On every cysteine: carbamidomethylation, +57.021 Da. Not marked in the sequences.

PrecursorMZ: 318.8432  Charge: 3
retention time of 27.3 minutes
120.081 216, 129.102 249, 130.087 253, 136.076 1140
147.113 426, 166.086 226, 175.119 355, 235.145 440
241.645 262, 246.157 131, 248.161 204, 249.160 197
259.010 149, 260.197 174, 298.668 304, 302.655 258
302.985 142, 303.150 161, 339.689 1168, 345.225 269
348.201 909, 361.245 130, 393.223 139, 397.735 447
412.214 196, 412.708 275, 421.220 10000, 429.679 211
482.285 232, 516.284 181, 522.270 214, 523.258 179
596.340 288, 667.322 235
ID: IYREFAR
Probability correct: 99%
Mods: none
Explained intensity: 69%
Cleavages seen: 6 of 6
Order not fixed by the main ion series: none
What each peak is:
120.081 216 [imm(F)], 129.102 249 [n/a], 130.087 253 [n/a], 136.076 1140 [imm(Y)]
147.113 426 [n/a], 166.086 226 [n/a], 175.119 355 [y1], 235.145 440 [n/a]
241.645 262 [n/a], 246.157 131 [y2], 248.161 204 [n/a], 249.160 197 [a2]
259.010 149 [n/a], 260.197 174 [n/a], 298.668 304 [n/a], 302.655 258 [n/a]
302.985 142 [n/a], 303.150 161 [n/a], 339.689 1168 [y5++], 345.225 269 [n/a]
348.201 909 [n/a], 361.245 130 [n/a], 393.223 139 [y3], 397.735 447 [n/a]
412.214 196 [y6-H2O++], 412.708 275 [y6-NH3++], 421.220 10000 [y6++], 429.679 211 [n/a]
482.285 232 [n/a], 516.284 181 [n/a], 522.270 214 [y4], 523.258 179 [n/a]
596.340 288 [n/a], 667.322 235 [n/a]

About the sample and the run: In terms of species, the sample is from Homo sapiens. The digesting enzyme was trypsin. Fragment ions were generated by HCD.